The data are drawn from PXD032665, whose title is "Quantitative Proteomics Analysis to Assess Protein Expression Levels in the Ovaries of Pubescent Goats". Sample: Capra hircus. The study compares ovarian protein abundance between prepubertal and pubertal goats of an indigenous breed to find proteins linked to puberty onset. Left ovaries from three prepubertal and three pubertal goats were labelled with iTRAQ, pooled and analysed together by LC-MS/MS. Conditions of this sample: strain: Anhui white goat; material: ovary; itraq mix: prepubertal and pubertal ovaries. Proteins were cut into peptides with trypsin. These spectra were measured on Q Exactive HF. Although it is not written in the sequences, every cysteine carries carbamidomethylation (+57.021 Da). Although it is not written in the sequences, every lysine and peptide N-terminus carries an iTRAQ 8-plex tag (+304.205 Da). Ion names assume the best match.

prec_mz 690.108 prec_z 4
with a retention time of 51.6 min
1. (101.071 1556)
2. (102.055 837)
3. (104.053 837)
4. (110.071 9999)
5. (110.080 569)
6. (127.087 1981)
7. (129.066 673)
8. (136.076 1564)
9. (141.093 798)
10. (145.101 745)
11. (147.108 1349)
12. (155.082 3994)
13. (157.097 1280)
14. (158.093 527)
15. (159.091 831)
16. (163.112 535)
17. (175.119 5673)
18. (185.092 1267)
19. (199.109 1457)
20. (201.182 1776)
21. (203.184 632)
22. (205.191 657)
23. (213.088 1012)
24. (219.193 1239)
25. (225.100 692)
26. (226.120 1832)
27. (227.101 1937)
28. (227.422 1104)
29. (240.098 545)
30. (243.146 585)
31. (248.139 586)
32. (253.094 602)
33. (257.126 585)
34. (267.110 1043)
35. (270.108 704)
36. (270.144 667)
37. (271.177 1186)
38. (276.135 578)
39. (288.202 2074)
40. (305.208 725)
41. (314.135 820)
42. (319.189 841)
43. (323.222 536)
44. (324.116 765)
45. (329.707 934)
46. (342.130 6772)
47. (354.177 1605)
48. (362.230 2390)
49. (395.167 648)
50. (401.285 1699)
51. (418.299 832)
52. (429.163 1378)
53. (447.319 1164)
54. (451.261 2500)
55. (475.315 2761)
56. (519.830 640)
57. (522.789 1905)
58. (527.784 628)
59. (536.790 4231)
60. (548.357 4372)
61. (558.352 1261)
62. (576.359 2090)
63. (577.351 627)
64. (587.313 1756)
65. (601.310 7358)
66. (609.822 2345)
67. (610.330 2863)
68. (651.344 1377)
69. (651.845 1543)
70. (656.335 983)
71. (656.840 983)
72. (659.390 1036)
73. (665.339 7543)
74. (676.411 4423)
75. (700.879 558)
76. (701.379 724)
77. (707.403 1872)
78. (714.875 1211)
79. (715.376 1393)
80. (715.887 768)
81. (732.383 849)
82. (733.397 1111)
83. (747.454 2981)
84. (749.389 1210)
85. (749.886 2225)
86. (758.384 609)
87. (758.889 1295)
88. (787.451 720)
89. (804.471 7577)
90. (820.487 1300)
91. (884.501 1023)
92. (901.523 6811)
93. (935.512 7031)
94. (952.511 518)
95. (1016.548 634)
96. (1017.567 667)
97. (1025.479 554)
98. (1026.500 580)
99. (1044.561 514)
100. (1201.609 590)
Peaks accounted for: 101.071 (Q immonium); 102.055 (E immonium); 104.053 (M immonium); 110.071 (H immonium); 127.087 (internal-PG-CO); 129.066 (internal-GA); 155.082 (internal-PG); 157.097 (internal-SP-CO); 158.093 (y1-NH3); 175.119 (y1); 185.092 (internal-SP); 199.109 (internal-PE-CO); 213.088 (internal-DP); 226.120 (internal-PGA); 227.101 (internal-PE); 248.139 (internal-QF-CO); 253.094 (internal-DH); 257.126 (internal-GAQ); 267.110 (internal-HE); 270.108 (internal-DPG); 271.177 (y2-NH3); 276.135 (internal-QF); 288.202 (y2); 314.135 (internal-SPE); 324.116 (internal-PED-H2O); 342.130 (internal-PED); 354.177 (internal-PGAQ); 362.230 (b1); 395.167 (internal-HEQ); 401.285 (y3); 429.163 (internal-SPED); 447.319 (a2); 451.261 (y8²⁺); 475.315 (b2); 527.784 (b7-H2O²⁺); 536.790 (b7²⁺); 548.357 (y4); 558.352 (b3-H2O); 576.359 (b3); 601.310 (b8²⁺); 656.335 (b9-H2O²⁺); 656.840 (b9-H2O²⁺ isotope); 659.390 (y5-NH3); 665.339 (b9²⁺); 676.411 (y5); 707.403 (b4); 714.875 (b10²⁺); 715.376 (b10²⁺ isotope); 747.454 (y6); 749.389 (b11-H2O²⁺); 749.886 (b11-NH3²⁺); 758.384 (b11²⁺); 787.451 (y7-NH3); 804.471 (y7); 820.487 (b5); 884.501 (y8-NH3); 901.523 (y8); 935.512 (b6); 1016.548 (y9); 1201.609 (b8)
Proposed peptide: GLTMLDHEQVSPEDPGAQFLIR [99%]
Modifications: only the fixed ones | Calculated monoisotopic mass: 2756.4110 Da | Explained intensity: 78% | Bond coverage: 20 of 21 | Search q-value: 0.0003 | Precursor neutral mass: 2756.403 Da | Order taken from the database: P12-E13